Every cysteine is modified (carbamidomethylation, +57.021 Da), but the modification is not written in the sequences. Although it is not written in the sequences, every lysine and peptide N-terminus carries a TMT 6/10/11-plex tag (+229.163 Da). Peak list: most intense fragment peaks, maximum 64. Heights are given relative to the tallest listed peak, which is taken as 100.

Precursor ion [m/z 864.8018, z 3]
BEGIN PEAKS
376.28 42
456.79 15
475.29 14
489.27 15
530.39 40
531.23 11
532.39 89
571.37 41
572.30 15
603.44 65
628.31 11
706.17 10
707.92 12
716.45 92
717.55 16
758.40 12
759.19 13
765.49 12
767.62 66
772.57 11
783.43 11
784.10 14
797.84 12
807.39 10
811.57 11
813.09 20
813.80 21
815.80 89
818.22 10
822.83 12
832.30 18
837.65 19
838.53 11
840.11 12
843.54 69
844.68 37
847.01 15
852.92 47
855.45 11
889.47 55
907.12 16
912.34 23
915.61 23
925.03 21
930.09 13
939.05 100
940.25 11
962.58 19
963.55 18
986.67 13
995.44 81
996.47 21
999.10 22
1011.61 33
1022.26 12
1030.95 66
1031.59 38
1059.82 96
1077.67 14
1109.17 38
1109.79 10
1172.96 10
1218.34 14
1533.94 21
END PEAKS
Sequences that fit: {"IIDGHFM(+15.99)PGSNTDFVLAGVK": "99%"}
Modifications: oxidation on M7
Intensity explained: 65%
Bond coverage: 14 of 19
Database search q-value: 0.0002
Observed mass: 2591.384 Da
Stretches of unproven order: I1-D3, P8-N11
Fragment assignments: 939.05 b15²⁺ | 1059.82 b18²⁺ | 716.45 y5 | 532.39 y3 | 815.80 b13²⁺ | 995.44 b16²⁺ | 767.62 y13²⁺ | 1030.95 b17²⁺ | 603.44 y4 | 889.47 b14²⁺ | 376.28 y1 | 571.37 b3 | 530.39 b7²⁺ | 1109.17 b19²⁺ | 1011.61 y17²⁺ | 1533.94 y13 | 962.58 y7 | 717.55 y5 isotope | 456.79 b6²⁺ | 572.30 b3 isotope | 475.29 y2 | 1077.67 y8 | 930.09 b15-H2O²⁺ | 986.67 b16-H2O²⁺ | 707.92 b11²⁺ | 758.40 b12²⁺ or y13-H2O²⁺ | 765.49 b5 | 1022.26 b17-H2O²⁺ | 628.31 b4

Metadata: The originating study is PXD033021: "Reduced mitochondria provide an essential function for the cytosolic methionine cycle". Taxonomy: Paratrimastix pyriformis. The sample: material: cells; tmt channels: differential centrifugation subcellular fractions (LOPIT). The digestion used trypsin. For these measurements the instrument was Orbitrap Fusion and fragmentation was done by CID. Low-resolution MS/MS; allow 0.5 m/z on fragment masses.